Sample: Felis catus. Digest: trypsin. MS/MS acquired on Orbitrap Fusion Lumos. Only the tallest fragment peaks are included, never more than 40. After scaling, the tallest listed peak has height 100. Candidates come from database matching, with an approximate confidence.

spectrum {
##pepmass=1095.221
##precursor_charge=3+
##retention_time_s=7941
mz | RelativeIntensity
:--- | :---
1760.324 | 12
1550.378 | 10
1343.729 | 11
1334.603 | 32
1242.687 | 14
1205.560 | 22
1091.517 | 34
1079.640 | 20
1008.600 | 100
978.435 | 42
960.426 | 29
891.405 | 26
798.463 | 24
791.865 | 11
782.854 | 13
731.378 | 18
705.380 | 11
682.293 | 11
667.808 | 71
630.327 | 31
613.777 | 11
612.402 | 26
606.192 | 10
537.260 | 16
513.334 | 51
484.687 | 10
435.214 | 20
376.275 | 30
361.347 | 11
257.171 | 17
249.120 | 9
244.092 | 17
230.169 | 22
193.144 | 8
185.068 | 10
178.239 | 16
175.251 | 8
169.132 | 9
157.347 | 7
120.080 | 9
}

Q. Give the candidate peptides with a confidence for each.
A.
- (tmt)-VEGDTC(cam)SLNEFTITGSTYAPIGEVHK(tmt), probability 0.99

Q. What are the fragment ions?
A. [(120.080, "imm F"), (230.169, "tag ion"), (244.092, "NE internal"), (249.120, "FT internal"), (257.171, "y2++"), (376.275, "y1+"), (513.334, "y2+"), (612.402, "y3+"), (630.327, "b4+"), (731.378, "b5+"), (798.463, "y5+"), (891.405, "b6+"), (960.426, "b7-H2O+"), (978.435, "b7+"), (1008.600, "y7+"), (1079.640, "y8+"), (1091.517, "b8+"), (1205.560, "b9+"), (1242.687, "y9+"), (1334.603, "b10+"), (1343.729, "y10+")]

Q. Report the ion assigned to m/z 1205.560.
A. The peak at m/z 1205.560 is assigned to b9+, which represents the first 9 residues (VEGDTCSLN), charge 1+.

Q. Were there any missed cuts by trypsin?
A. None were missed.